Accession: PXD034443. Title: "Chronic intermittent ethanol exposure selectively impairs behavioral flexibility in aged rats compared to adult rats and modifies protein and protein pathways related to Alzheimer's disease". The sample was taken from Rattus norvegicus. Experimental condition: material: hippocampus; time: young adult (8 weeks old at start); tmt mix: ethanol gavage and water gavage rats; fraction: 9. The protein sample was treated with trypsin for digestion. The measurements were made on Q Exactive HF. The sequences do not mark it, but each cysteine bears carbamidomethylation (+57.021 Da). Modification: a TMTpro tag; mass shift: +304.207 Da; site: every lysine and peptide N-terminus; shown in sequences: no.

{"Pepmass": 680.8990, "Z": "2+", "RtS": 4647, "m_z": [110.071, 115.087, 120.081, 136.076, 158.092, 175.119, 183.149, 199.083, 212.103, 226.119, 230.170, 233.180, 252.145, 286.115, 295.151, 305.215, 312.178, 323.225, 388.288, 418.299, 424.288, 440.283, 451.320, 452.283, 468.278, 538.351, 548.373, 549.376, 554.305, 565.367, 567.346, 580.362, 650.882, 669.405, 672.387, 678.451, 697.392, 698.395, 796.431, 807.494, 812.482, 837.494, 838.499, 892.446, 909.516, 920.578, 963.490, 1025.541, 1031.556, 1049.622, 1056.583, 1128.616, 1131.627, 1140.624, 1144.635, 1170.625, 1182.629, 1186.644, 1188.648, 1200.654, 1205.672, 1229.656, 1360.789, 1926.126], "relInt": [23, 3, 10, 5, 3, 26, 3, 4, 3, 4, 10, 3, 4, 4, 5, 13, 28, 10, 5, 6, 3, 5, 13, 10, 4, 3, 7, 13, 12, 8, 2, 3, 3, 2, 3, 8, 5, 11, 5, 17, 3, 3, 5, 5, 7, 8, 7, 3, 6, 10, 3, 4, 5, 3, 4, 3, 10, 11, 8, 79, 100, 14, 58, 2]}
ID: FLLELEHR
ID confidence: 99%
Chemical formula: C57[13C]7H102N14[15N]2O16; Bonds covered: 7 of 7; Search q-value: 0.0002; Source protein: Ephexin-1 (Ngef, Q5BKC9); Location: 322-329; Protein's organism: Rattus norvegicus; Measured neutral mass: 1359.783 Da; Order not fixed by the main ion series: none
Labelled peaks:
  175.119 y1
  312.178 y2
  554.305 y4
  796.431 y6
  909.516 y7
  452.283 b1
  565.367 b2
  678.451 b3
  807.494 b4
  920.578 b5
  1049.622 b6
  158.092 y1-NH3
  295.151 y2-NH3
  424.288 a1
  672.387 prec-NH3²⁺
  1360.789 prec
  110.071 immonium H
  120.081 immonium F
  305.215 intact tag